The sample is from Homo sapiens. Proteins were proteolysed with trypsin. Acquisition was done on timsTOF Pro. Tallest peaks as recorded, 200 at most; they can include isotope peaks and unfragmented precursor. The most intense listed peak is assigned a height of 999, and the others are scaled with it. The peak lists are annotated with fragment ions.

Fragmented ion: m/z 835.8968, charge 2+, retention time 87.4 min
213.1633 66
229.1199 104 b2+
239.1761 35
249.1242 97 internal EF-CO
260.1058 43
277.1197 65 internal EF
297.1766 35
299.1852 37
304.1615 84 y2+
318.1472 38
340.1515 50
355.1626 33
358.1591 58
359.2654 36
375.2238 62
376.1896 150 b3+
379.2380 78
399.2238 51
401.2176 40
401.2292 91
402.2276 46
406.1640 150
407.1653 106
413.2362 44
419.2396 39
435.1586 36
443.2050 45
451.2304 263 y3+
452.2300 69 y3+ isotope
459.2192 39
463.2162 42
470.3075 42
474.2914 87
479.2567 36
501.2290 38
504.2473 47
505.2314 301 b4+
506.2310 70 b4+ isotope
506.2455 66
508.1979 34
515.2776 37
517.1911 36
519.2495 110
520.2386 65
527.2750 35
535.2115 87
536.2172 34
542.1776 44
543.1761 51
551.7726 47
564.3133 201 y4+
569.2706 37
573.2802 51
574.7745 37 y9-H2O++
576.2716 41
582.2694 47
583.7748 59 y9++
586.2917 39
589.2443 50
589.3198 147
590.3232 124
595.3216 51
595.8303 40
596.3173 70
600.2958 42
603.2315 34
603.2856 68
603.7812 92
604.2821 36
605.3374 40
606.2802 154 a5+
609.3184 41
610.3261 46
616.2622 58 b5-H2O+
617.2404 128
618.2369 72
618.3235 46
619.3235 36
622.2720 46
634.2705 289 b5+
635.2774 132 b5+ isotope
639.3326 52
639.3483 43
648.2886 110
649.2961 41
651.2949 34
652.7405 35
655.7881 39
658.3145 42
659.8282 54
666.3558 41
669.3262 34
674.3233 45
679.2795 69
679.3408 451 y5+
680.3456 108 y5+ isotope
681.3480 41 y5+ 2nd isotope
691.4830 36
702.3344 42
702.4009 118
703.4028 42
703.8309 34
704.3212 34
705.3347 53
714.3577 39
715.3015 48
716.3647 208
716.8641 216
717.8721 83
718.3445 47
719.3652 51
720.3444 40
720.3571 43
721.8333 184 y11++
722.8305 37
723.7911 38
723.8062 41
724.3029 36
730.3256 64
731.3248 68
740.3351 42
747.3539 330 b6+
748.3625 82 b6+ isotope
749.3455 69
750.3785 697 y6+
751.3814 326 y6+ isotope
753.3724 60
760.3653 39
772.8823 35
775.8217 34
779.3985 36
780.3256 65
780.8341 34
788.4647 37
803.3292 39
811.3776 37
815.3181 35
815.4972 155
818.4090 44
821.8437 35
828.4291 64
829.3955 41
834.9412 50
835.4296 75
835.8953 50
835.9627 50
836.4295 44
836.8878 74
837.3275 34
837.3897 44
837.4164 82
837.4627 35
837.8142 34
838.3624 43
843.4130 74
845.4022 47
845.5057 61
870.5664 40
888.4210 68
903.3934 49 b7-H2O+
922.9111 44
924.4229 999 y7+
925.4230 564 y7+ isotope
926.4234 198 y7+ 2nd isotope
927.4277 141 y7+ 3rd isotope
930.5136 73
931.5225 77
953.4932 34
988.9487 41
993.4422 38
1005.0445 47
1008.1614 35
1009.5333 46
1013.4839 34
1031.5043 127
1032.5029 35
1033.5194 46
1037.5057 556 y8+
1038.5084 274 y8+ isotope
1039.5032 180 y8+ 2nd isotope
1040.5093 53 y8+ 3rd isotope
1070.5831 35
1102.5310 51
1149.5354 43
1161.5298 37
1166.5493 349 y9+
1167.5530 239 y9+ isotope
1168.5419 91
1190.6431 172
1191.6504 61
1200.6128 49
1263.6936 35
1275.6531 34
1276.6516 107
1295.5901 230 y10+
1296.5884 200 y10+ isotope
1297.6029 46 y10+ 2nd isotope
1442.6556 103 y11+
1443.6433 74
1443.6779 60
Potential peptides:
#1 VEFEELC(+71.04)ADLFER | 99%
Elemental formula: C74H111N17O25S; Calculated mass: 1669.7658 Da; Mass error: +7.9 ppm; Explained intensity: 49%; Bond coverage: 10 of 12; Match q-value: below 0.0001; Neutral mass: 1669.779 Da